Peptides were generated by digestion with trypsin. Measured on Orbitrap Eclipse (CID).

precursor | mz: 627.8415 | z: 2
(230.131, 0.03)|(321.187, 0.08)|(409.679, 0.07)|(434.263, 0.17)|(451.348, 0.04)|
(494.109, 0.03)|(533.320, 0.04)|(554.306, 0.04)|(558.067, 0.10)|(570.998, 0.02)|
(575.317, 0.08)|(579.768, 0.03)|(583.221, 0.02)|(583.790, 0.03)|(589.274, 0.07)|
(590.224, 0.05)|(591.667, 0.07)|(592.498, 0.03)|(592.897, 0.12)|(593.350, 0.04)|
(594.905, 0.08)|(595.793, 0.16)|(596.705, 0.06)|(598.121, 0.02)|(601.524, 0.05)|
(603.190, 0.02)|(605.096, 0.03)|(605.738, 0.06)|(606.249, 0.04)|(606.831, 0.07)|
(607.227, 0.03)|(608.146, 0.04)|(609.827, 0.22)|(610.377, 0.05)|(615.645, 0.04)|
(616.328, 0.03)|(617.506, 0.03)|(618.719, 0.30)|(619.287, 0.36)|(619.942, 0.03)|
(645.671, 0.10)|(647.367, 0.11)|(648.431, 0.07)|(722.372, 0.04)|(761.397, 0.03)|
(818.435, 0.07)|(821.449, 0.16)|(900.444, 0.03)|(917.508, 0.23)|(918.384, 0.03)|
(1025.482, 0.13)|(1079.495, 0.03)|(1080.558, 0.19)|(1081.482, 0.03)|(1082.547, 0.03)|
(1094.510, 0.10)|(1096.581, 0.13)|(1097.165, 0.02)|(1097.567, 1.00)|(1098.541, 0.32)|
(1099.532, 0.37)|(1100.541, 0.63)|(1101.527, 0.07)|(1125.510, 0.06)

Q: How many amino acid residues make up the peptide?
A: It contains 8 residues.

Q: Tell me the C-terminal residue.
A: The residue is arginine (R).

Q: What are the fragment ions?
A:
434.263 b1
533.320 b2
647.367 b3
722.372 y6
761.397 b4
818.435 b5
821.449 y7
900.444 b6-NH3
917.508 b6
1080.558 b7

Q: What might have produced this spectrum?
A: (tmtpro)-EVNNGVYR - high

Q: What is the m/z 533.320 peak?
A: Ion b2 is the peak at m/z 533.320: the first 2 residues (EV), charge 1+.

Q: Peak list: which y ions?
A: y6 and y7.

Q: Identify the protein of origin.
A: Glutathione S-transferase domain protein (KY5_7804c, A0A291QMN9), residues 178 to 185.